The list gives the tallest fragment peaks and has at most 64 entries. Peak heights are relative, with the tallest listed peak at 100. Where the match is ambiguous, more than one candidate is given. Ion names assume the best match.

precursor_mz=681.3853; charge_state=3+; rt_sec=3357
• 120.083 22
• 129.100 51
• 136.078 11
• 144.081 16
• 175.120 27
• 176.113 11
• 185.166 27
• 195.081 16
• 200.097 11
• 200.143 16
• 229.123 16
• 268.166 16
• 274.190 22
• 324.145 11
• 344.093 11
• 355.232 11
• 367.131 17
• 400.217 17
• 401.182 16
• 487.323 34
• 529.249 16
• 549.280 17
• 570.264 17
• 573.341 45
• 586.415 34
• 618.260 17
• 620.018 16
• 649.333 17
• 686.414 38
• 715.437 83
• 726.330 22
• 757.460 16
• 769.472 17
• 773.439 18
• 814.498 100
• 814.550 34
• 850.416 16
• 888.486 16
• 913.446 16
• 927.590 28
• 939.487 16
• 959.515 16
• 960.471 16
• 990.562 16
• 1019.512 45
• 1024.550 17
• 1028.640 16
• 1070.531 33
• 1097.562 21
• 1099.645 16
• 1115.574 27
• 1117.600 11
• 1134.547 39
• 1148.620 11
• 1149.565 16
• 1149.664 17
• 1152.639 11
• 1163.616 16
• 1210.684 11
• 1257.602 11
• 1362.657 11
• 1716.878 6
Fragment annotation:
- y1, 175.120
- y5, 586.415
- y6, 715.437
- y8, 927.590
- y9, 1028.640
- y17+++, 620.018
- b11, 1115.574
- b11-H2O, 1097.562
- b11-H2O++, 549.280
Peptide: AIETKGVDEATIVEVIAKR - 0.65; or AIETKGVDEATIVEVLAKR - 0.25
Leucine and isoleucine cannot be told apart here.
Measured neutral mass: 2041.134 Da

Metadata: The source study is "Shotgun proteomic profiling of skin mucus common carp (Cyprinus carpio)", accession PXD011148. The biological material was derived from Cyprinus carpio. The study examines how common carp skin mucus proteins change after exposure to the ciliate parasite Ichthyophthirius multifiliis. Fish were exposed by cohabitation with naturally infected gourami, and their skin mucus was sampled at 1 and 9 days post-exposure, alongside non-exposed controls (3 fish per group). Proteins were cut into peptides with trypsin. Source instrument: TripleTOF 5600.